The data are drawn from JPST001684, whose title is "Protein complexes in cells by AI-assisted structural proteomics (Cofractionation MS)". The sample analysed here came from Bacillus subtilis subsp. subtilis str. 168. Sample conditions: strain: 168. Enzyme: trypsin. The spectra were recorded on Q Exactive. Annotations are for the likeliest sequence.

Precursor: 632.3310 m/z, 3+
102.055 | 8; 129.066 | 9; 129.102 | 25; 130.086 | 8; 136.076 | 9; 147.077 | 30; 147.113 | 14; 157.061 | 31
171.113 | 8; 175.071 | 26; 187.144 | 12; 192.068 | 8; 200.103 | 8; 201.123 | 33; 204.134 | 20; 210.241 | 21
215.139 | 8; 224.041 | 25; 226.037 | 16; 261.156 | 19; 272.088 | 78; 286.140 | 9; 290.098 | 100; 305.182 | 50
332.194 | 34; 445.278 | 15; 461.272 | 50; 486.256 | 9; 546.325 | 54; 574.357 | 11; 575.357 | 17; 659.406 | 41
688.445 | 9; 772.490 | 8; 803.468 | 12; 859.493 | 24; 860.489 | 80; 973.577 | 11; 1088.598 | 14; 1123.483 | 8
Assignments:
147.113 → y(1)+ +K
204.134 → y(2)+ +G
261.156 → y(3)+ +G
332.194 → y(4)+ +A
445.278 → y(5)+ +I
546.325 → y(6)+ +T
659.406 → y(7)+ +I
772.490 → y(8)+ +L
486.256 → b(4)+
1123.483 → b(10)+
129.102 → y(1)-H2O+
130.086 → y(1)-NH3+
272.088 → int. SDS-H2O
290.098 → int. SDS
102.055 → E immonium
What it could be:
- KDEIW[+3.9949]TSDSGLITIAGGK	favoured